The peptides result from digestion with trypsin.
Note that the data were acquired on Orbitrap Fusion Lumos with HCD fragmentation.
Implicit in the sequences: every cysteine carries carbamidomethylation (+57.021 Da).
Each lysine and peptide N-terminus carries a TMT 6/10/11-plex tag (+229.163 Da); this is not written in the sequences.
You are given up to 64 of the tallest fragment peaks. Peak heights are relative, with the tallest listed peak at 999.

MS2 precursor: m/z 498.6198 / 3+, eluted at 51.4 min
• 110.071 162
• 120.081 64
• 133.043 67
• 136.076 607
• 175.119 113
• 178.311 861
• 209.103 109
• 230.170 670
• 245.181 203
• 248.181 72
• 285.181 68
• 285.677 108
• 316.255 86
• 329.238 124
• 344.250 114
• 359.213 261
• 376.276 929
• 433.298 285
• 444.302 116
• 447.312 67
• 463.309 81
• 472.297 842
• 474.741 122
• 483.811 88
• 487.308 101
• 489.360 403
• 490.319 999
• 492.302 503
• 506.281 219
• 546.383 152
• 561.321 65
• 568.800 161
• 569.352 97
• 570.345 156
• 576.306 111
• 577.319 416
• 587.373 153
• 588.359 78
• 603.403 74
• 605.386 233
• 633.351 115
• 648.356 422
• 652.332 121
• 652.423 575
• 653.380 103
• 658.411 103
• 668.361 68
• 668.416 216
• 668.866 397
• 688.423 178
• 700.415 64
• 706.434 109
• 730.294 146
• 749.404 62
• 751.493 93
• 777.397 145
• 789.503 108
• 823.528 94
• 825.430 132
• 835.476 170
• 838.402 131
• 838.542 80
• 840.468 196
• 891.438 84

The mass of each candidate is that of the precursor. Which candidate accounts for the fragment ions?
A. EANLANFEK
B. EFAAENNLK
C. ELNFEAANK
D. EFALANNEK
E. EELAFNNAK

B

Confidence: secure
Peak identities: {"376.276": "y(1) +K", "489.360": "y(2) +L", "245.181": "y(2)^2", "603.403": "y(3) +N", "359.213": "b(1) +E", "506.281": "b(2) +F", "577.319": "b(3) +A", "648.356": "b(4) +A", "777.397": "b(5) +E", "891.438": "b(6) +N", "700.415": "y(4)-NH3", "749.404": "a(5)", "120.081": "Imm-F", "230.170": "whole tag"}